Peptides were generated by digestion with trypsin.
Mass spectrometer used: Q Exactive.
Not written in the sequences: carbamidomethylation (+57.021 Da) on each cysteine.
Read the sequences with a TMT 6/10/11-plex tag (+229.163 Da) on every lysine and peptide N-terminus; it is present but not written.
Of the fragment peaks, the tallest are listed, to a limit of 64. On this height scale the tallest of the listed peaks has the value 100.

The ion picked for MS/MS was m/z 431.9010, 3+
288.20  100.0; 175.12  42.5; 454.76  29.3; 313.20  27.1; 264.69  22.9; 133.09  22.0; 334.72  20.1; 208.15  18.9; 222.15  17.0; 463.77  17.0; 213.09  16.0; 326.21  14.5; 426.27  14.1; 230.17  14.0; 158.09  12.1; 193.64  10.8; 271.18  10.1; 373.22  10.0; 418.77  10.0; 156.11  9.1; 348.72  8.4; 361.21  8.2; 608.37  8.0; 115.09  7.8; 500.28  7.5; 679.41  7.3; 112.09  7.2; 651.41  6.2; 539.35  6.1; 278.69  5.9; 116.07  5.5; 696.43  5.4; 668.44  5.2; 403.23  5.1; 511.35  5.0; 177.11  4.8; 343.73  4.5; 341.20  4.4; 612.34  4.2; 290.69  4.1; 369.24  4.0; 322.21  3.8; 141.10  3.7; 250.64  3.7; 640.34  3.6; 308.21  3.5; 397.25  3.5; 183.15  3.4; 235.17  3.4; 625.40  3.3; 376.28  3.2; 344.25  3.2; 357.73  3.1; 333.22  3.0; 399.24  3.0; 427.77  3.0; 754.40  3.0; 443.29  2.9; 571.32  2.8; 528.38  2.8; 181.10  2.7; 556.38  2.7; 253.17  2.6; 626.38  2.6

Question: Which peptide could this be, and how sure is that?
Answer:
1) RGLS(ph)APDLR | very high

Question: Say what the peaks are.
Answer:
ion	m/z
immonium R-NH3	112.09
y1-NH3	158.09
y1	175.12
b1^2+	193.64
internal-PD	213.09
b2^2+	222.15
whole tag	230.17
y4^2+	250.64
y2-NH3	271.18
b3^2+	278.69
y2	288.20
b4-H3PO4^2+	313.20
b5-H3PO4^2+	348.72
b6-H3PO4^2+	397.25
precursor-H3PO4^3+	399.24
y3	403.23
b2-NH3	426.27
b2	443.29
b7-H3PO4^2+	454.76
y4	500.28
a3	528.38
b3-NH3	539.35
b3	556.38
y5	571.32
b4-H3PO4	625.40
y6-H3PO4	640.34
b5-H3PO4	696.43

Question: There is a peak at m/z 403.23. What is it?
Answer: m/z 403.23 represents y3, namely the last 3 residues (DLR), charge 1+.